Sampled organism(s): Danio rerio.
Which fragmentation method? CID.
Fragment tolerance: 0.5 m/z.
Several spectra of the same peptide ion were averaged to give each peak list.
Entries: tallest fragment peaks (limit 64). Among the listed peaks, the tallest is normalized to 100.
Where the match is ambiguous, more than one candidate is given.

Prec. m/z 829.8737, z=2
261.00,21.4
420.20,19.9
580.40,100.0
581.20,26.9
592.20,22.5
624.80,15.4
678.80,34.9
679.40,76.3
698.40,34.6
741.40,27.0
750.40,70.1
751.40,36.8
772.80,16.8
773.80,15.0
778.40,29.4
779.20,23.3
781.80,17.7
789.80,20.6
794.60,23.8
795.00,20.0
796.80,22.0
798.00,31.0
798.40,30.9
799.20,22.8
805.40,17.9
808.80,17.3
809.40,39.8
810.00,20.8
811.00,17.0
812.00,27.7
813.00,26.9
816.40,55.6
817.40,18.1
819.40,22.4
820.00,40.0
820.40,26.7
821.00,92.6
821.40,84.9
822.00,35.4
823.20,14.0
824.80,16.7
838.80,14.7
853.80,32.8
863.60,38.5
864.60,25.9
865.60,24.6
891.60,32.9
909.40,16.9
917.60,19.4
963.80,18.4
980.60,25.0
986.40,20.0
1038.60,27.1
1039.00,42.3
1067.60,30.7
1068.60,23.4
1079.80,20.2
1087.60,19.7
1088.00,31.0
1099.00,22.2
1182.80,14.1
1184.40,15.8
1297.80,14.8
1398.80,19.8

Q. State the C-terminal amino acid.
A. Lysine, symbol K.

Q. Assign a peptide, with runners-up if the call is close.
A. M[+15.9949]LTDDGFLAVC[+57.0215]SEGK - 99%

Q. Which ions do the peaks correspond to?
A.
580.40	y5
821.00	parent-H2O(2+)
679.40	y6
750.40	y7
863.60	y8
751.40	y7 M+1
1067.60	y10
778.40	b7-H2O
864.60	y8 M+1
980.60	b9
1068.60	y10 M+1
592.20	b5 or y11(2+)
420.20	y4
1398.80	y13
909.40	b8